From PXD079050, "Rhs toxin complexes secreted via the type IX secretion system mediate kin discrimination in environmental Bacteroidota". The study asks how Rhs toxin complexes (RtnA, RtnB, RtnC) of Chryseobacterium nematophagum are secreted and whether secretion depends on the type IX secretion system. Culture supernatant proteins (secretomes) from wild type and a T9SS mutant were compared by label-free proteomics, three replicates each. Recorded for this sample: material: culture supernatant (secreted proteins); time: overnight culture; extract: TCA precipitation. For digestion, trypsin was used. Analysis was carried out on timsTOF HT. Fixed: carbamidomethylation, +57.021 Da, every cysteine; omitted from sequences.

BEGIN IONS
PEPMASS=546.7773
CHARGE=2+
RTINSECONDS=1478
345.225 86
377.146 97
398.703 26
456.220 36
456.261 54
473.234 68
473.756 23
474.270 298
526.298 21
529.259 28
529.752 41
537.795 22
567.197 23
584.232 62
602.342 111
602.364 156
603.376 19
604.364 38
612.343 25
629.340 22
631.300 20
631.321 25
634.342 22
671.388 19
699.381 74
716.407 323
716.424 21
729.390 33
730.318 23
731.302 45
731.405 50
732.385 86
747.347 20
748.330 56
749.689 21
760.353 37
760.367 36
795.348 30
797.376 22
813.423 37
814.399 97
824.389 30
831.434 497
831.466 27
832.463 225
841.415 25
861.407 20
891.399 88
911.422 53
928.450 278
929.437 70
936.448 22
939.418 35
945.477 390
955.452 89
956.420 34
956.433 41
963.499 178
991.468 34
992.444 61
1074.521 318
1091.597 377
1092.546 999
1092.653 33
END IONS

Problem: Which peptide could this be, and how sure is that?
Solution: FNDNKEIGR
ID confidence: secure
Not ruled out: nothing close

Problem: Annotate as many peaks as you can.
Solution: y3 = 345.225; b3 = 377.146; y4-H2O = 456.261; y4 = 474.270; y5 = 602.364; y6-NH3 = 699.381; y6 = 716.407; b6-H2O = 730.318; b6-NH3 = 731.302; b6 = 748.330; y7-H2O = 813.423; y7-NH3 = 814.399; y7 = 831.434; b7 = 861.407; y8-NH3 = 928.450; y8 = 945.477; prec = 1092.546

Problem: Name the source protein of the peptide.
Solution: Chaperone protein DnaK (dnaK, A0A3M7LBM4), residues 442 to 450.

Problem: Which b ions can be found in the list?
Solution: b3, b6 and b7.

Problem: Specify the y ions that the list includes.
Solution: y3, y4, y5, y6, y7 and y8.